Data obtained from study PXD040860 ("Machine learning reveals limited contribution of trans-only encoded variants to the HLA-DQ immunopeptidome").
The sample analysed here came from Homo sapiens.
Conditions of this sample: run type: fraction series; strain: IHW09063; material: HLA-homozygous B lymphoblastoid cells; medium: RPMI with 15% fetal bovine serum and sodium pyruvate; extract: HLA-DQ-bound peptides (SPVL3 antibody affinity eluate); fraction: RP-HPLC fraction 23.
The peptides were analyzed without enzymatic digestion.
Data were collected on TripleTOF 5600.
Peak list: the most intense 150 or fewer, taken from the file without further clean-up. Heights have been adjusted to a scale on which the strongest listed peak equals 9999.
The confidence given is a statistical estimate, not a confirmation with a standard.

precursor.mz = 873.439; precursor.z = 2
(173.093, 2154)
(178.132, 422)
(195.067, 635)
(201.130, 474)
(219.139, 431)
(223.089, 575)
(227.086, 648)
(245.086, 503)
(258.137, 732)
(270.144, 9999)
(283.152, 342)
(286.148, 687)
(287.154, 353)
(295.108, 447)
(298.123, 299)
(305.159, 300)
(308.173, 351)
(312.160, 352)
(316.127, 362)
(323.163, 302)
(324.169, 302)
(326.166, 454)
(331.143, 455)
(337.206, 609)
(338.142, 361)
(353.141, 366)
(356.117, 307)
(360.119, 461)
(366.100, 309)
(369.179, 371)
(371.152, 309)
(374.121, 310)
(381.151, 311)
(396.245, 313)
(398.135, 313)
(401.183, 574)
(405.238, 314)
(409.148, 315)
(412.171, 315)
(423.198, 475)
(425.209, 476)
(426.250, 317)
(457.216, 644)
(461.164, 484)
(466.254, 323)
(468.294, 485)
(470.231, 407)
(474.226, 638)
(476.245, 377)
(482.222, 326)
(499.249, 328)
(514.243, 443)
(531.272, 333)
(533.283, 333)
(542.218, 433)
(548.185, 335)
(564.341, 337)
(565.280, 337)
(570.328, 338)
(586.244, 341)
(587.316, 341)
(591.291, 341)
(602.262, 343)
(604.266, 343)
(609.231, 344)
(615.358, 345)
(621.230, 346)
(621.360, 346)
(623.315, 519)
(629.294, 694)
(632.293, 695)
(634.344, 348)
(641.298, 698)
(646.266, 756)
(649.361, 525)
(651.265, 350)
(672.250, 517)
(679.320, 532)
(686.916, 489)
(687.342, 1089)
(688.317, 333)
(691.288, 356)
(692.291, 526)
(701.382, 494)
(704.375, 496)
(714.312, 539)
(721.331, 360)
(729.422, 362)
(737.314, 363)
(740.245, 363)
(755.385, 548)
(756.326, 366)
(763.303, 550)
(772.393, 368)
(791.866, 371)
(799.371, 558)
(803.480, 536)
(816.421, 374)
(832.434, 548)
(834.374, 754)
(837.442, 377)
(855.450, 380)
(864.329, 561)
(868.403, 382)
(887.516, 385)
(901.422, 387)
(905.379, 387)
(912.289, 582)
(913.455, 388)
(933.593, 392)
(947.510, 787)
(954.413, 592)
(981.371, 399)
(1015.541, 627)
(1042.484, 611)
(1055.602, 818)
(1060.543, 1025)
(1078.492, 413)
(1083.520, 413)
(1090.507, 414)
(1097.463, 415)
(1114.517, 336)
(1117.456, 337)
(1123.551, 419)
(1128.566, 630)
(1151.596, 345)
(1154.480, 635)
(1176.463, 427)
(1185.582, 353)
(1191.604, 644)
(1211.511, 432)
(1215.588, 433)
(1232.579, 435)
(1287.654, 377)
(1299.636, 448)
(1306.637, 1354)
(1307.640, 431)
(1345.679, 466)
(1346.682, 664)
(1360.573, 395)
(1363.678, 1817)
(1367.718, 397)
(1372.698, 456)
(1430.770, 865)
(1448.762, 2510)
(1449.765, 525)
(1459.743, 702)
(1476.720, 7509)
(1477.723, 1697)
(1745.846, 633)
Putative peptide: LPDLGHAQDLMDGLPPG, 99%
Intensity explained: 35%
Bond coverage: 10 of 16
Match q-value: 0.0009
Source protein: Catenin beta-1 (CTNNB1, P35222)
Protein positions: 753-769
Protein's organism: Homo sapiens
Residues whose order the peaks leave open: L1-D3, L4-A7, P16-G17
Marked peaks:
  173.093 y2
  270.144 y3
  308.173 b3-H2O
  326.166 b3
  423.198 int DLGH
  474.226 b9²⁺
  591.291 int PDLGHA
  704.375 b7
  832.434 b8
  1042.484 y10
  1060.543 b10
  1191.604 b11
  1232.579 y12-H2O
  1306.637 b12
  1307.640 b12 M+1
  1363.678 b13
  1459.743 b14-NH3
  1476.720 b14
  1477.723 b14 M+1
  1745.846 precursor